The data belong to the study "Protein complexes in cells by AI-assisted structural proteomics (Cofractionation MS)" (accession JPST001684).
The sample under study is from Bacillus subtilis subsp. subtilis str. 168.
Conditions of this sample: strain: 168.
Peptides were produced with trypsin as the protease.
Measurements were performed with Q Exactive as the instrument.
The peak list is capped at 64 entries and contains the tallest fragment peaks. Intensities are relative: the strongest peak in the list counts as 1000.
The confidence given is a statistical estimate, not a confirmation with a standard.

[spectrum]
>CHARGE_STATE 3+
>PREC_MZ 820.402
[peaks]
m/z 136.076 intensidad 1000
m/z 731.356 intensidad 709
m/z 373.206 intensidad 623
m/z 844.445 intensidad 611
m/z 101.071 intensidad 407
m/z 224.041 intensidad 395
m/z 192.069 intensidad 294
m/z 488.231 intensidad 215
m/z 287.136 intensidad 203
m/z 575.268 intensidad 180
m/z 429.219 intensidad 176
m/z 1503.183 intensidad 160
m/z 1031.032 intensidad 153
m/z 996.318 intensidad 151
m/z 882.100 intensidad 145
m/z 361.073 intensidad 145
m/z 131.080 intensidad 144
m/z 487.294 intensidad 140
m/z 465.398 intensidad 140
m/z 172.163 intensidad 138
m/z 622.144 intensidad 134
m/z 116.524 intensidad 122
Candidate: SAQAASTSSYVQAYSIIGVSDPEK (prob. 90%)
PTMs: none
Elemental formula: C106H167N27O40
Monoisotopic mass: 2458.1864 Da
Intensity explained: 64%
Protein: FMN reductase (NADPH) (nfrA1, P39605)
Residues: 33-56
Annotated peaks: 373.21 = y3, 488.23 = y4, 575.27 = y5, 731.36 = y7, 844.45 = y8, 287.14 = b3, 131.08 = a2, 101.07 = imm. Q, 136.08 = imm. Y